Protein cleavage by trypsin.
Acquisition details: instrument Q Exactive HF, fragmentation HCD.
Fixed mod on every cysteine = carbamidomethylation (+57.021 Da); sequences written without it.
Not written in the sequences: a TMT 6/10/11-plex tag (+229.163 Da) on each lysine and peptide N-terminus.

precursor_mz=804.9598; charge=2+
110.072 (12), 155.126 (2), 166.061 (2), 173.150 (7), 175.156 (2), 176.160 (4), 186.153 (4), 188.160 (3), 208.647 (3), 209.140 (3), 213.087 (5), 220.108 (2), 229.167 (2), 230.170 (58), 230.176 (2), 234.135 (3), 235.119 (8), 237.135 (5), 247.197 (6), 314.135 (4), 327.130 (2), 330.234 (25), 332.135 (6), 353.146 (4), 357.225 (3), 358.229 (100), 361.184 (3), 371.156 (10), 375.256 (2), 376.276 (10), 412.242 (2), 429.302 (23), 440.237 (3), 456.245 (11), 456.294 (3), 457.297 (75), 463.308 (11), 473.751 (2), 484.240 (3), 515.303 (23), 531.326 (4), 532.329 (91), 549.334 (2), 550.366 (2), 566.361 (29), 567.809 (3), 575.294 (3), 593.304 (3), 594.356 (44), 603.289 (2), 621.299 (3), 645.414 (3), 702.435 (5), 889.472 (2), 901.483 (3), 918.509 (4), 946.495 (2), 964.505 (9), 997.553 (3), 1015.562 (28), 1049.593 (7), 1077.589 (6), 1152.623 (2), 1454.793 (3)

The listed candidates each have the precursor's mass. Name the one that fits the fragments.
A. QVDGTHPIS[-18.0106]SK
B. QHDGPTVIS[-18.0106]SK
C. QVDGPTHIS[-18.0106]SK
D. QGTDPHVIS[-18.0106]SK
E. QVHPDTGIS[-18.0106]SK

The answer is E.

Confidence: 0.90
Annotated peaks: 358.229 is b1, 532.329 is y3, 457.297 is b2, 230.170 is intact tag, 594.356 is b3, 566.361 is a3, 1015.562 is y8, 330.234 is a1, 515.303 is y3-NH3, 429.302 is a2, 110.072 is Imm-H, 463.308 is y2, 371.156 is PDTG internal, 376.276 is y1, 964.505 is b7, 235.119 is HP internal, 1049.593 is a8, 1077.589 is b8, 237.135 is VH internal, 702.435 is y5, 213.087 is PD internal, 918.509 is y7, 314.135 is PDT internal, 484.240 is PDTGI internal, 209.140 is VH-CO internal, 567.809 is y9-H2O^2, 997.553 is y8-H2O, 645.414 is y4, 901.483 is y7-NH3, 1152.623 is y9, 473.751 is b7-H2O^2, 889.472 is b6-H2O, 946.495 is b7-H2O